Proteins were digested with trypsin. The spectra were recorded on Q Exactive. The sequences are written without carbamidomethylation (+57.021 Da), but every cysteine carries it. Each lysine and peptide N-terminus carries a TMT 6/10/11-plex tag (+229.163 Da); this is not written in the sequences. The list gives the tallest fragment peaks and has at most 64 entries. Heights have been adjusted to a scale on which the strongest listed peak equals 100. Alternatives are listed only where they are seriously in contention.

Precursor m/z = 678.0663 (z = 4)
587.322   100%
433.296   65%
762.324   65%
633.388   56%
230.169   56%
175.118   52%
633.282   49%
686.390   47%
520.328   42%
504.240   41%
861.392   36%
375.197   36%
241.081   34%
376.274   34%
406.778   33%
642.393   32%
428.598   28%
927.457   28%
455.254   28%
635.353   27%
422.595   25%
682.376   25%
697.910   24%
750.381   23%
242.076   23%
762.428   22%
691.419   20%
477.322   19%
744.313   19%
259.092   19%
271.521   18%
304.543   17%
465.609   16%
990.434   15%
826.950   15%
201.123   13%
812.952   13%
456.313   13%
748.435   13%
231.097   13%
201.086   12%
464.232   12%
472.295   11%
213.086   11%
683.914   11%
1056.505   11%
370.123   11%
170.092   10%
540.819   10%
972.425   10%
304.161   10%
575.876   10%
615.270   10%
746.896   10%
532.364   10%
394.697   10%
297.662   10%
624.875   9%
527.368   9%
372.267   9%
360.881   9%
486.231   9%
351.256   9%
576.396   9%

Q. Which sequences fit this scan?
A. KRS[Phospho]VAVS[Phospho]DEEEVEEEAER, high

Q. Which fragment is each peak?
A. y1 at 175.118; y2 at 304.161; y3 at 375.197; y4 at 504.240; y5 at 633.282; y6 at 762.324; y7 at 861.392; y8 at 990.434; b2++ at 372.267; b5++ at 540.819; b5+++ at 360.881; y4-H2O at 486.231; y5-H2O at 615.270; y6-H2O at 744.313; y8-H2O at 972.425; b3-H3PO4++ at 406.778; b4-H3PO4++ at 456.313; b8-H3PO4++ at 682.376; b9-H3PO4++ at 746.896; intact tag at 230.169

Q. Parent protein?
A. ATPase MORC2 (MORC2, Q9Y6X9), residues 737 to 754.